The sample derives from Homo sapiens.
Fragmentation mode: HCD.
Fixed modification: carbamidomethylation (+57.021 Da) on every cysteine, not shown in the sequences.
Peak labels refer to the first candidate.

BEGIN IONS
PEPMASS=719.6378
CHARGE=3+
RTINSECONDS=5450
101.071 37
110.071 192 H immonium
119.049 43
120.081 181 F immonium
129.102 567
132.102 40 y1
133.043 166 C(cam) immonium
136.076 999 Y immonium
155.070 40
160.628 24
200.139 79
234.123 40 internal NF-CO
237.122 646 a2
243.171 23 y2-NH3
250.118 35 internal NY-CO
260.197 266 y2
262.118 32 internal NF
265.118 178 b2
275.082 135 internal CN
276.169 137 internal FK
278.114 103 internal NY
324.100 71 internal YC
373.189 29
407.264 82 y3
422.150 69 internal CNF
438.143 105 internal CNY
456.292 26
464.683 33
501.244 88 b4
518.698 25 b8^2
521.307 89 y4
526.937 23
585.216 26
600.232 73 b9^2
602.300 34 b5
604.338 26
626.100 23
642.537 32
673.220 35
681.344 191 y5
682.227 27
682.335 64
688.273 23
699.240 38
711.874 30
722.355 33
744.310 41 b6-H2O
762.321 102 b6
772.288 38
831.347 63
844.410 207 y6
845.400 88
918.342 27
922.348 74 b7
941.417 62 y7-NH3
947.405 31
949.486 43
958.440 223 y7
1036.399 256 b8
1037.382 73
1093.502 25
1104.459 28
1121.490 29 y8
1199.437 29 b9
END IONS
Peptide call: TYVHTCCNYNYCNFKL
Certainty: high
Close rivals: -
Elemental formula: C94H133N25O28S3
Precursor mass error: +0.1 ppm
Matched intensity: 75%
Bonds covered: 13 of 15
Protein: Prostate and testis expressed protein 3 (PATE3, B3GLJ2)
Residues: 83-98
Protein's organism: Homo sapiens
Stretches of unproven order: T1-Y2, V3-H4